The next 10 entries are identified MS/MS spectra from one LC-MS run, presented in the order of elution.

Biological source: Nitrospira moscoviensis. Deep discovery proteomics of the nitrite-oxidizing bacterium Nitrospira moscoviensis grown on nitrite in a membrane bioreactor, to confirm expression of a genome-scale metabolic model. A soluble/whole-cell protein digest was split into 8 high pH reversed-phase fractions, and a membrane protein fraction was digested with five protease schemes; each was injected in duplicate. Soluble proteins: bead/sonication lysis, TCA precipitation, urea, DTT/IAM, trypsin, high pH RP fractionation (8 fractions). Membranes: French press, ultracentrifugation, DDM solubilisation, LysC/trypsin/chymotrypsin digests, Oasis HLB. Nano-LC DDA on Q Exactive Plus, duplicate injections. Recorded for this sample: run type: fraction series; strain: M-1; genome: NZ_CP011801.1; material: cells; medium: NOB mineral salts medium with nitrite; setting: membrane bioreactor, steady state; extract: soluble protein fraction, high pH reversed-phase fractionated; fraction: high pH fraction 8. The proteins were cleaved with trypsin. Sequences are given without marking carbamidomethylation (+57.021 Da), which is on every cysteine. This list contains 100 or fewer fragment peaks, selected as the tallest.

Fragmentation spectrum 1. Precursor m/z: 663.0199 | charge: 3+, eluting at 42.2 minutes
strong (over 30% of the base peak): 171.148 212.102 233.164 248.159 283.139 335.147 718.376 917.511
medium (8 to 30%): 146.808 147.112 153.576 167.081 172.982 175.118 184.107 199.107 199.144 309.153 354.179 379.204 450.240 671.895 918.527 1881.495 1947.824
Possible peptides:
- VVPNAASSTDKPGTIVAMTK	90%
Chemical formula: C85H147N23O29S
Calculated monoisotopic mass: 1986.0456 Da
Backbone bonds with an ion: 7 of 19
Explained peaks:
147.112	y1
171.148	a2
184.107	internal PN-CO
199.144	b2
212.102	internal PN
248.159	y2
283.139	internal PNA
354.179	internal PNAA
379.204	y3
450.240	y4
718.376	y14(2+)
917.511	y9

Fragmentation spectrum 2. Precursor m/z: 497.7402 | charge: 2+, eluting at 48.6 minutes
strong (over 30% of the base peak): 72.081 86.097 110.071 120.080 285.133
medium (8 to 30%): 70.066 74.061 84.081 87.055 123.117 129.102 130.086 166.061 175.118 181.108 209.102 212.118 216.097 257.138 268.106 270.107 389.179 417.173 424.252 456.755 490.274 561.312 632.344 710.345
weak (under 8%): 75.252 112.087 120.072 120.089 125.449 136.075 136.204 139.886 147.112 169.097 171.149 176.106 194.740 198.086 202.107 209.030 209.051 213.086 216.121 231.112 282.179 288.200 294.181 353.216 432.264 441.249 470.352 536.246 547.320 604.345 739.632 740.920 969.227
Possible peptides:
- FHPGDFFK	98%
Chemical formula: C50H63N11O11
Calculated monoisotopic mass: 993.4709 Da
Backbone bonds with an ion: 4 of 7
Explained peaks:
70.066	immonium P
84.081	immonium K-NH3
110.071	immonium H
120.080	immonium F
129.102	y1-H2O
130.086	y1-NH3
147.112	y1
257.138	a2
270.107	internal PGD
285.133	b2
294.181	y2
417.173	internal PGDF
441.249	y3
710.345	y6

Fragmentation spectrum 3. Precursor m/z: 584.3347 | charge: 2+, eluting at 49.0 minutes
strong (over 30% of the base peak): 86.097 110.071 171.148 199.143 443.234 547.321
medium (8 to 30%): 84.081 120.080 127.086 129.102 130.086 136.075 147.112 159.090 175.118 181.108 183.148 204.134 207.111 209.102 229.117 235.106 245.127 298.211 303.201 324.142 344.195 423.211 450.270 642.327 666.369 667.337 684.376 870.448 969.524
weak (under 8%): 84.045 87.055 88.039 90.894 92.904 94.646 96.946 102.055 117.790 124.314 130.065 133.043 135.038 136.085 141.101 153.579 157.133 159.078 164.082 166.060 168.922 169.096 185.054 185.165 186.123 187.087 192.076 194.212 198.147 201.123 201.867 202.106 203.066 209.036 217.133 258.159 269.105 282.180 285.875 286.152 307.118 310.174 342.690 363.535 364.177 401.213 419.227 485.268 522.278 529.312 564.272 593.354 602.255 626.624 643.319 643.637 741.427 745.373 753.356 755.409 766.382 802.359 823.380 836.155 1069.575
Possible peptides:
- VVVWHPFVGK	99%
Chemical formula: C59H86N14O11
Calculated monoisotopic mass: 1166.6600 Da
Backbone bonds with an ion: 8 of 9
Explained peaks:
84.081	immonium K-NH3
110.071	immonium H
120.080	immonium F
129.102	y1-H2O
130.086	y1-NH3
147.112	y1
159.090	immonium W
171.148	a2
186.123	y2-H2O
199.143	b2
204.134	y2
217.133	internal PF-CO
245.127	internal PF
258.159	internal VW-CO
286.152	internal VW
298.211	b3
303.201	y3
324.142	internal WH
342.690	y6(2+)
344.195	internal PFV
401.213	internal PFVG
423.211	internal VWH
450.270	y4
485.268	y8(2+)
522.278	internal VVWH
547.321	y5
684.376	y6
870.448	y7
969.524	y8

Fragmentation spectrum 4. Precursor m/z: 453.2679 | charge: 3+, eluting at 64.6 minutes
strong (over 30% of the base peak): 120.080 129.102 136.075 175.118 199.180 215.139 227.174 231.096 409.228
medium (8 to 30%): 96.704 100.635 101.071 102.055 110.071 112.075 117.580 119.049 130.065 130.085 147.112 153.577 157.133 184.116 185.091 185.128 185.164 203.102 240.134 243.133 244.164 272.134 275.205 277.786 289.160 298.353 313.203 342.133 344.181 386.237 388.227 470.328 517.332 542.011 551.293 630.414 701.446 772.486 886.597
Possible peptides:
- LETELAALLEKK	99%
Chemical formula: C61H108N14O20
Calculated monoisotopic mass: 1356.7864 Da
Backbone bonds with an ion: 8 of 11
Explained peaks:
102.055	immonium E
129.102	y1-H2O
130.085	y1-NH3
147.112	y1
215.139	a2
243.133	b2
275.205	y2
344.181	b3
386.237	y3-H2O
517.332	y4
630.414	y5
701.446	y6
772.486	y7

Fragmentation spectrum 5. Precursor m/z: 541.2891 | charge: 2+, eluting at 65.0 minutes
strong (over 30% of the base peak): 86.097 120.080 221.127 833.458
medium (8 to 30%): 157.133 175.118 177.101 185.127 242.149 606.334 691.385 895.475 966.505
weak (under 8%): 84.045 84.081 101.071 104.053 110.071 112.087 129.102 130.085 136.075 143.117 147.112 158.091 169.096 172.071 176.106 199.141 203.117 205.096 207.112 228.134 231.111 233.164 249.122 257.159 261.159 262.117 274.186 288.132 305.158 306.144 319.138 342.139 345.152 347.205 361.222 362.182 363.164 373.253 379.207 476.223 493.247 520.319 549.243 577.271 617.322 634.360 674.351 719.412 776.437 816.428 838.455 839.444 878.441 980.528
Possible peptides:
- TFGGIINGFR	99%
Chemical formula: C50H76N14O13
Calculated monoisotopic mass: 1080.5716 Da
Backbone bonds with an ion: 8 of 9
Explained peaks:
86.097	immonium L/I
112.087	immonium R-NH3
120.080	immonium F
158.091	y1-NH3
172.071	internal NG
175.118	y1
177.101	internal FG-CO
205.096	internal FG
221.127	a2
228.134	internal IN
231.111	b2-H2O
249.122	b2
262.117	internal FGG
288.132	b3-H2O
305.158	y2-NH3
306.144	b3
319.138	internal NGF
345.152	b4-H2O
362.182	y3-NH3
363.164	b4
379.207	y3
476.223	y4-NH3
493.247	y4
606.334	y5
719.412	y6
776.437	y7
816.428	y8-NH3
833.458	y8
980.528	y9
Apparently also in the isolation window: IAGFGNFVVR, charge 2, m/z 540.30; its peaks: b2 185.127, b3 242.149, y2 274.186, y3 373.253, y4 520.319, y5 634.360, y6 691.385, y7 838.455, y8 895.475, y9 966.505

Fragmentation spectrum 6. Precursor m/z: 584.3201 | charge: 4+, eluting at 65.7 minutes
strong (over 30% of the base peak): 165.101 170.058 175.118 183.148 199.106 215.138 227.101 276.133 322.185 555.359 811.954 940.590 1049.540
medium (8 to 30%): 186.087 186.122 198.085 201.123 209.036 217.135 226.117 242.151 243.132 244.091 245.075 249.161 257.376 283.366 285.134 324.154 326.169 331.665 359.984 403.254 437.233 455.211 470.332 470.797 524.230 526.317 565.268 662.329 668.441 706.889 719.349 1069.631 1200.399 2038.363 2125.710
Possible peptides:
- FQPEPIPLDEVEPAKEIVKR	90%
Chemical formula: C107H172N26O32
Calculated monoisotopic mass: 2333.2631 Da
Backbone bonds with an ion: 6 of 19
Explained peaks:
175.118	y1
276.133	b2
324.154	internal PEP
326.169	internal PLD
455.211	internal PLDE
470.797	y8(2+)
526.317	y9-H2O(2+)
706.889	y12(2+)
811.954	y14(2+)
940.590	y8
1069.631	y9

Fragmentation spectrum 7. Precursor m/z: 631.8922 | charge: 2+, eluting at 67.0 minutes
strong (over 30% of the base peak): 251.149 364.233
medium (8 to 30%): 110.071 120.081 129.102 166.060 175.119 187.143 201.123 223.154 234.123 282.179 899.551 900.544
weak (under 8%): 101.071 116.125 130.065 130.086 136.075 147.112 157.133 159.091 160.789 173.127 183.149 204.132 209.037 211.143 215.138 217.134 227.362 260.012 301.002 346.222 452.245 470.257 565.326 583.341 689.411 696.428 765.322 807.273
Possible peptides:
- LHIPIASTLLGK	90%
Chemical formula: C59H103N15O15
Calculated monoisotopic mass: 1261.7758 Da
Backbone bonds with an ion: 5 of 11
Explained peaks:
110.071	immonium H
129.102	y1-H2O
130.086	y1-NH3
147.112	y1
183.149	internal IP-CO
187.143	internal TL-CO
204.132	y2
211.143	internal IP
215.138	internal TL
223.154	a2
251.149	b2
282.179	internal PIA
346.222	b3-H2O
364.233	b3
470.257	internal PIAST
583.341	internal PIASTL
689.411	y7
899.551	y9

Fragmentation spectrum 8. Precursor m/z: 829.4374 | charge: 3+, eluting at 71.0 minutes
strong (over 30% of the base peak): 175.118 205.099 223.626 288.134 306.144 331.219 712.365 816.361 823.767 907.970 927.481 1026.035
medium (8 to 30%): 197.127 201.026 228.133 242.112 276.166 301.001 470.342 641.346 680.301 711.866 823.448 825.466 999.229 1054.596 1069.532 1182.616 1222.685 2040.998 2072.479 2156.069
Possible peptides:
- GFTLPRPLATVSLSNVGTNDDRR	90%
Chemical formula: C106H176N34O35
Calculated monoisotopic mass: 2485.3037 Da
Backbone bonds with an ion: 7 of 22
Explained peaks:
175.118	y1
205.099	b2
223.626	y3(2+)
288.134	b3-H2O
306.144	b3
331.219	y2
816.361	y7-NH3
823.448	p-H2O(3+)
823.767	p-NH3(3+)
907.970	y17(2+)
1026.035	y19-NH3(2+)
1054.596	b10
1069.532	b21-H2O(2+)
1222.685	b12-H2O
2156.069	b21

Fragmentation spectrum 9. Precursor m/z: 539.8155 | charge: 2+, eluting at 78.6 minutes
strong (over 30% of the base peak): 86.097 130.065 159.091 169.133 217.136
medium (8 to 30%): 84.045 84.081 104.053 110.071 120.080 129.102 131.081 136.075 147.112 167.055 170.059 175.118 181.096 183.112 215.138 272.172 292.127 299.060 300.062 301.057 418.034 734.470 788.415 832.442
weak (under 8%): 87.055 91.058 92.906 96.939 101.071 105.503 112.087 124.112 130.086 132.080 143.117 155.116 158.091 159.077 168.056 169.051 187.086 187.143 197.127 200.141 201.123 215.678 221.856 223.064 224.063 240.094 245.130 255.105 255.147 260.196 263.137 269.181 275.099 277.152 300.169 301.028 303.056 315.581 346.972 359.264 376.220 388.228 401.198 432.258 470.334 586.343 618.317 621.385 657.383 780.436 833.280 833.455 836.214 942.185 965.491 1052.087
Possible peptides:
- SAWLYVVLK	99%
Chemical formula: C54H83N11O12
Calculated monoisotopic mass: 1077.6223 Da
Backbone bonds with an ion: 6 of 8
Explained peaks:
84.081	immonium K-NH3
86.097	immonium L/I
129.102	y1-H2O
130.086	y1-NH3
131.081	a2
136.075	immonium Y
147.112	y1
159.077	b2
159.091	immonium W
260.196	y2
359.264	y3
376.220	internal LYV
621.385	y5
734.470	y6

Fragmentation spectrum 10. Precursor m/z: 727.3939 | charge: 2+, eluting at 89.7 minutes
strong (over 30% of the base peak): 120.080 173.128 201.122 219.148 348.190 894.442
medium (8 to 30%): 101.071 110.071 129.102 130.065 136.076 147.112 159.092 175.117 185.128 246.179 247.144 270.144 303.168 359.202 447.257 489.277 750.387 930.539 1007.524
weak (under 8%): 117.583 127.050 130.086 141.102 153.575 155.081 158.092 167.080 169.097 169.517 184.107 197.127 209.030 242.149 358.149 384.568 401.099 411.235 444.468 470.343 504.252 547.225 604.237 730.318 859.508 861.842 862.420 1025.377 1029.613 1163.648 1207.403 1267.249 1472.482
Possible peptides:
- TVFVIGSFNGWVK	99%
Chemical formula: C71H104N16O17
Calculated monoisotopic mass: 1452.7765 Da
Backbone bonds with an ion: 8 of 12
Explained peaks:
120.080	immonium F
129.102	y1-H2O
130.086	y1-NH3
147.112	y1
159.092	immonium W
173.128	a2
201.122	b2
219.148	internal VF-CO
246.179	y2
247.144	internal VF
348.190	b3
358.149	internal NGW
447.257	b4
489.277	y4
750.387	y6
894.442	y8
1007.524	y9